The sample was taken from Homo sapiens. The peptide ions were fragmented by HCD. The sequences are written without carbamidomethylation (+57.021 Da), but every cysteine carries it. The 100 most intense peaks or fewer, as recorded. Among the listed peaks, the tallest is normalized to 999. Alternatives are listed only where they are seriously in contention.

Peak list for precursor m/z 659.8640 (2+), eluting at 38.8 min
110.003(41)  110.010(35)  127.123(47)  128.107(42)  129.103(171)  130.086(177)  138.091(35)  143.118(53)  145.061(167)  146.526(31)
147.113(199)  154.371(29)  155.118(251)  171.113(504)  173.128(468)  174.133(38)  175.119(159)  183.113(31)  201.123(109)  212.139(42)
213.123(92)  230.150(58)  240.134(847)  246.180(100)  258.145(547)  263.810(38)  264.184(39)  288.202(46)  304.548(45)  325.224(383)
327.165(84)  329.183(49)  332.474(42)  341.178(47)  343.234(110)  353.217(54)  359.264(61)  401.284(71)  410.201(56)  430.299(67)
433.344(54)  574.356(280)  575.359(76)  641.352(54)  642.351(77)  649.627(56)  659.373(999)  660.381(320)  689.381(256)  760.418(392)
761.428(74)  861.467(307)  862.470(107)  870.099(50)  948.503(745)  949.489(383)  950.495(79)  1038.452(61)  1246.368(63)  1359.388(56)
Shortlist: {"IGSISTADGSALVK": "high"}
Modified residues: none | Formula: C56H99N15O21 | Theoretical neutral mass: 1317.7140 Da | Precursor mass error: -0.4 ppm | Explained intensity: 60% | Taxon: Homo sapiens
Fragment ions: y(1) at 147.113, y(2) at 246.180, y(3) at 359.264, y(4) at 430.299, y(6) at 574.356, y(7) at 689.381, y(8) at 760.418, y(9) at 861.467, y(10) at 948.503, b(2) at 171.113, b(3) at 258.145, y(1)-H2O at 129.103, y(1)-NH3 at 130.086, b(3)-H2O at 240.134, b(4)-H2O at 353.217, a(2) at 143.118, a(3) at 230.150, int. GS at 145.061, int. SI-CO at 173.128, int. SI-H2O at 183.113, int. SI at 201.123, int. GSAL at 329.183, int. SI-CO 13C at 174.133, y(6) 13C at 575.359, y(8) 13C at 761.428, y(9) 13C at 862.470